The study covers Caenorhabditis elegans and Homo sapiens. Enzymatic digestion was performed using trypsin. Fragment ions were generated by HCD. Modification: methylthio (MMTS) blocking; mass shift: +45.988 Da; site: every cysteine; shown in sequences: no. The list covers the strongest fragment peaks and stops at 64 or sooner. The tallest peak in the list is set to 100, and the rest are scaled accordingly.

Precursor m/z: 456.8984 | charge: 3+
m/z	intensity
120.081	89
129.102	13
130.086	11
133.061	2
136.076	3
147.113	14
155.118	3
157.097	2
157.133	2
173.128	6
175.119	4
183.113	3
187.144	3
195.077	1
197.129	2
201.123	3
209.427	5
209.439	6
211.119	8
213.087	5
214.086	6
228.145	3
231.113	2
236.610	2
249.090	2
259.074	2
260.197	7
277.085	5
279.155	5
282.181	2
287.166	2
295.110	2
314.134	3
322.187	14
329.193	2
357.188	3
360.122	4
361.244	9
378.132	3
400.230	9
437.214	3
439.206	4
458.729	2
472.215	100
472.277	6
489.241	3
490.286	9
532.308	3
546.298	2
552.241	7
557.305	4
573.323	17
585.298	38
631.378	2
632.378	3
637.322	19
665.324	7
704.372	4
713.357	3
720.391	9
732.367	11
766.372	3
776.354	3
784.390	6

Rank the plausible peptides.
- AREDIFM[+15.9949]ETLK - 0.99

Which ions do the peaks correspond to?
120.081 F immonium; 129.102 y1-H2O; 130.086 y1-NH3; 147.113 y1; 211.119 b2-NH3; 228.145 b2; 236.610 b4 2+; 249.090 int. M[+15.9949]E-CO; 259.074 int. M[+15.9949]E-H2O; 260.197 y2; 277.085 int. M[+15.9949]E; 295.110 int. FM[+15.9949]; 329.193 a3; 357.188 b3; 360.122 int. M[+15.9949]ET-H2O; 361.244 y3; 378.132 int. M[+15.9949]ET; 472.215 b4; 472.277 y4-H2O; 490.286 y4; 557.305 a5; 573.323 y5-CH4SO; 585.298 b5; 637.322 y5; 704.372 a6; 720.391 y6-CH4SO; 732.367 b6; 766.372 y6-H2O; 784.390 y6

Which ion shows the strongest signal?
The peak at m/z 472.215 comes from b4, that is, the first 4 residues (ARED), charge 1+.

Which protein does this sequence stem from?
Zinc-alpha-2-glycoprotein (AZGP1, P25311, Homo sapiens), residues 92 to 102.

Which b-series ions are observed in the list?
b2, b3, b4, b5 and b6.